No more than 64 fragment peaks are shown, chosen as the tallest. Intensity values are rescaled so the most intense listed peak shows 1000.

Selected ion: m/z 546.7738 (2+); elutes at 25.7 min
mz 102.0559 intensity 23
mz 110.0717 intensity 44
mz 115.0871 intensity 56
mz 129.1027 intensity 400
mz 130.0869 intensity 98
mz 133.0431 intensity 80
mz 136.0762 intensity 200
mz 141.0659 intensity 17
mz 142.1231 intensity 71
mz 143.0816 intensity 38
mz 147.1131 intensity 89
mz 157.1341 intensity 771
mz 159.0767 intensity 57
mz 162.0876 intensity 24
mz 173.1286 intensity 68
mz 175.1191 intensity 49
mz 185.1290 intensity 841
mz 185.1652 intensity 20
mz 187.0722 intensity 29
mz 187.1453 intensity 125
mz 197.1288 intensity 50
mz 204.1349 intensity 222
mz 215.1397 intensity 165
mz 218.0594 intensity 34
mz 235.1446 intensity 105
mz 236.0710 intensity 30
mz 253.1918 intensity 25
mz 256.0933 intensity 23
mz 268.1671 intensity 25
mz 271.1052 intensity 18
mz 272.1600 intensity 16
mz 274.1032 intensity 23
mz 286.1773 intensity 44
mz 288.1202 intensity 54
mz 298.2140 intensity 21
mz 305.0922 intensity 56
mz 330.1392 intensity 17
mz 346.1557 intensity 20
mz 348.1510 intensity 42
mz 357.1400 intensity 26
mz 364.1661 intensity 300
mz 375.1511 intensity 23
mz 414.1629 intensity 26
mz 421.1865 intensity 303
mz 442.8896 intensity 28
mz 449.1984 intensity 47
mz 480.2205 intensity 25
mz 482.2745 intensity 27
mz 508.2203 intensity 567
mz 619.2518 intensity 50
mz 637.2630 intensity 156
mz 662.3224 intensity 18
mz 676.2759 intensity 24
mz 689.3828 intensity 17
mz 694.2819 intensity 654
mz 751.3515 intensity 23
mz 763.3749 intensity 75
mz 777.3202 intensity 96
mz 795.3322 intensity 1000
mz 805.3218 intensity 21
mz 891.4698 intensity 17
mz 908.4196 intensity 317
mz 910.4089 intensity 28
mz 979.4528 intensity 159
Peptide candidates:
#1 IAITGESGC[Carbamidomethyl]GK - firm, 99%
PTMs: carbamidomethylation on C9
Calculated monoisotopic mass: 1091.5281 Da
Error: +4.5 ppm
Intensity explained: 85%
Bonds covered: 10 of 10
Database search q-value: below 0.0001
Protein match: ABC transporter ATP-binding protein (lolD, A0A0B7GVN0)
Protein positions: 38-48
Order taken from the database: none
Matched peaks: y1 = 147.1131 | y2 = 204.1349 | y3 = 364.1661 | y4 = 421.1865 | y5 = 508.2203 | y6 = 637.2630 | y7 = 694.2819 | y8 = 795.3322 | y9 = 908.4196 | y10 = 979.4528 | b2 = 185.1290 | b3 = 298.2140 | y1-H2O = 129.1027 | y1-NH3 = 130.0869 | y3-H2O = 346.1557 | y6-H2O = 619.2518 | y7-H2O = 676.2759 | y8-H2O = 777.3202 | a2 = 157.1341 | int. TG-H2O = 141.0659 | int. TG = 159.0767 | int. GE = 187.0722 | int. IT-CO = 187.1453 | int. IT-H2O = 197.1288 | int. IT = 215.1397 | int. GC[Carbamidomethyl] = 218.0594 | int. GES-H2O = 256.0933 | int. AIT-H2O = 268.1671 | int. ITG = 272.1600 | int. GES = 274.1032 | int. AIT = 286.1773 | int. TGE = 288.1202 | int. SGC[Carbamidomethyl] = 305.0922 | int. TGES = 375.1511 | Imm-E = 102.0559 | Imm-C(cam) = 133.0431

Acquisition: Proteolysis: trypsin. Analysis was carried out on Q Exactive.